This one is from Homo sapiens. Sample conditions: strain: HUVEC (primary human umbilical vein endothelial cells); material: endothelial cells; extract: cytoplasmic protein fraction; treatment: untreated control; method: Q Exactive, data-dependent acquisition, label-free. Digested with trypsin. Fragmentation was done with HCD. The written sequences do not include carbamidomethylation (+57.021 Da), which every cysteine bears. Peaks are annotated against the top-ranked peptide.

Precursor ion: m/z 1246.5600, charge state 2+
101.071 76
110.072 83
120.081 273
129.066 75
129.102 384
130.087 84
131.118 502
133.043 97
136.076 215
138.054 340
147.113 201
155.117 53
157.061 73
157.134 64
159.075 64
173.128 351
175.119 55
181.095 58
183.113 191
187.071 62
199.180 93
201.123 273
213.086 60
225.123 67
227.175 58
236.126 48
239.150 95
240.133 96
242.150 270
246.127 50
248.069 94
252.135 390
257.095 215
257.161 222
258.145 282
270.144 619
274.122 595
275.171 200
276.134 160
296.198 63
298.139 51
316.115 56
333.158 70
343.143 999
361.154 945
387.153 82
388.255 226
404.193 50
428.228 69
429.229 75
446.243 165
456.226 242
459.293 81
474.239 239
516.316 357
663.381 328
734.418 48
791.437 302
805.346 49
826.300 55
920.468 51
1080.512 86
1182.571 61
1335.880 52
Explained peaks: y(1) +K (147.113) | y(2) +Q (275.171) | y(3) +L (388.255) | y(4) +A (459.293) | y(5) +G (516.316) | y(6) +F (663.381) | y(7) +A (734.418) | y(8) +G (791.437) | y(10) +CE (1080.512) | b(2) +LC (274.122) | b(3) +S (361.154) | b(4) +L (474.239) | y(1)-H2O (129.102) | y(1)-NH3 (130.087) | y(2)-H2O (257.161) | y(2)-NH3 (258.145) | b(3)-H2O (343.143) | b(4)-H2O (456.226) | a(2) (246.127) | a(3) (333.158) | a(4) (446.243) | internal GA (129.066) | internal EG-CO (159.075) | internal SL-CO (173.128) | internal SL-H2O (183.113) | internal EG (187.071) | internal LL-CO (199.180) | internal SL (201.123) | internal LL (227.175) | internal LQ (242.150) | internal CS (248.069) | internal GAF (276.134) | Imm-Q (101.071) | Imm-F (120.081) | Imm-C(cam) (133.043) | Imm-Y (136.076)
Peptide matches:
- LCSLLDSEDYNTCEGAFGALQK as its M+1 isotope (probable, 90%)
Mods: only the fixed ones | Chemical formula: C105H163N27O39S2 | Monoisotopic mass: 2490.1043 Da | Bonds covered: 12 of 21 | Protein's organism: Homo sapiens | Stretches of unproven order: L1-C2, L5-T12, C13-E14